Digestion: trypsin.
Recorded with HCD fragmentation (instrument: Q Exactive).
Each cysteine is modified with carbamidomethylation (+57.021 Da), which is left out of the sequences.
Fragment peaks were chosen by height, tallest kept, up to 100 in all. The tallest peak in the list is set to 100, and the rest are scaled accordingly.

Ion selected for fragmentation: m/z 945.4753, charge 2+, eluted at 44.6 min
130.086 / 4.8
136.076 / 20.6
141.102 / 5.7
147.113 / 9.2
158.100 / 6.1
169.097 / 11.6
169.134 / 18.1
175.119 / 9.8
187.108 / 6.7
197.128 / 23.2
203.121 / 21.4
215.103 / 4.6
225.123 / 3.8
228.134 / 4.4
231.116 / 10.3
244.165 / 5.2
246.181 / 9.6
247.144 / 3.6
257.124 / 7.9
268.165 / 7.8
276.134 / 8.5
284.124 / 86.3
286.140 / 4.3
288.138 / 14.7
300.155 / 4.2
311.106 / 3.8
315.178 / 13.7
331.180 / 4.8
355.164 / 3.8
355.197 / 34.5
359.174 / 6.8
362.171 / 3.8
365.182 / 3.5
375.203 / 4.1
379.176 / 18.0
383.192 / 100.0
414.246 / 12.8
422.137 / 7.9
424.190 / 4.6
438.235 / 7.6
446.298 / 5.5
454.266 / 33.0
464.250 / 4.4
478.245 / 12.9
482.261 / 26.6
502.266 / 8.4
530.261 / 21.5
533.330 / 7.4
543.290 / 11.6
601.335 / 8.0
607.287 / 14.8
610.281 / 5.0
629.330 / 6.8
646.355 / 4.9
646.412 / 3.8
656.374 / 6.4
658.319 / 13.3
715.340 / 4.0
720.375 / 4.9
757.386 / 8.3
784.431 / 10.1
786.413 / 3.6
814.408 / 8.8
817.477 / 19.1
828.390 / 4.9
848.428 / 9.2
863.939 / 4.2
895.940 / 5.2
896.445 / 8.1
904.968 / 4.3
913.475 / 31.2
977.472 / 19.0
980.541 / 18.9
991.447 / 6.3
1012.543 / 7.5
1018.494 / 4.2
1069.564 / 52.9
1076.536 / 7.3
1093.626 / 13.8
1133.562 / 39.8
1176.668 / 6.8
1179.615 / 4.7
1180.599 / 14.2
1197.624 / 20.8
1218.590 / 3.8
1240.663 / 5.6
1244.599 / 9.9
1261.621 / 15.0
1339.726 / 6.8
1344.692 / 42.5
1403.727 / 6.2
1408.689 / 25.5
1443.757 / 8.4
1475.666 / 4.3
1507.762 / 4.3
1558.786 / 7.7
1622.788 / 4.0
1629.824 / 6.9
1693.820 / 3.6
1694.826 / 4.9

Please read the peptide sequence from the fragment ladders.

The neutral mass calculated from the precursor m/z 945.4753 and charge 2+ is 1888.936 Da.

y ions in order from the C-terminus, measured from water plus a proton (19.018):
y1 175.119: +156.101 = R
y3 379.176: +204.057 = tentatively G + M(+15.99), order unknown
y4 478.245: +99.069 = V
y5 607.287: +129.042 = E
y6 720.375: +113.088 = L/I
y7 848.428: +128.053 = Q
y8 977.472: +129.044 = E
y9 1076.536: +99.064 = V
y10 1133.562: +57.026 = G
y11 1261.621: +128.059 = Q
y12 1408.689: +147.068 = F
y13 1507.762: +99.073 = V
y14 1622.788: +115.026 = D
y15 1693.820: +71.032 = A
From: last y ion; to: whole peptide (MH+); difference: 196.12 = tentatively P + V, order unknown

b ions: N-terminus first, starting mass one proton (1.007):
b2 197.128: +196.121 = tentatively P + V, order unknown
b3 268.165: +71.037 = A
b4 383.192: +115.027 = D
b5 482.261: +99.069 = V
b6 629.330: +147.069 = F
b7 757.386: +128.056 = Q
b8 814.408: +57.022 = G
b9 913.475: +99.067 = V

From these steps alone: [gap 196.121]ADVFQGVEQLEV[gap 204.057]R. Leu and Ile weigh the same, so both are written L.

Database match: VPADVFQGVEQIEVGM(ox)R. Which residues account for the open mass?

196.121 Da is VP, whose residues add up to 196.121.
204.057 Da is GM(ox), whose residues add up to 204.057.
The whole peptide comes to 1888.935 Da, against 1888.936 measured.

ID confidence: 0.99
Explained peaks: 383.192 (b4), 284.124 (int(PAD)), 1069.564 (y10-CH4SO), 1344.692 (y12-CH4SO), 1133.562 (y10), 355.197 (a4), 454.266 (a5), 913.475 (b9), 482.261 (b5), 1408.689 (y12), 197.128 (b2), 530.261 (y9-NH3++), 1197.624 (y11-CH4SO), 977.472 (y8), 169.134 (a2), 379.176 (y3), 1261.621 (y11), 607.287 (y5), 315.178 (y3-CH4SO), 658.319 (int(PADVFQ)), 478.245 (y4), 414.246 (y4-CH4SO), 543.290 (y5-CH4SO), 784.431 (y7-CH4SO), 1244.599 (y11-NH3), 175.119 (y1), 848.428 (y7), 814.408 (b8), 1443.757 (y13-CH4SO), 757.386 (b7), 896.445 (b9-NH3), 601.335 (a6), 268.165 (b3), 1558.786 (y14-CH4SO), 1012.543 (y9-CH4SO), 1076.536 (y9), 1629.824 (y15-CH4SO), 629.330 (b6), 656.374 (y6-CH4SO), 895.940 (y16++), 720.375 (y6), 1694.826 (y15 M+1), 464.250 (b5-H2O), 1507.762 (y13), 286.140 (int(ADV)), 863.939 (y16-CH4SO++), 375.203 (int(VFQ)), 1622.788 (y14), 362.171 (int(DVF)), 786.413 (a8), 1693.820 (y15), 365.182 (b4-H2O)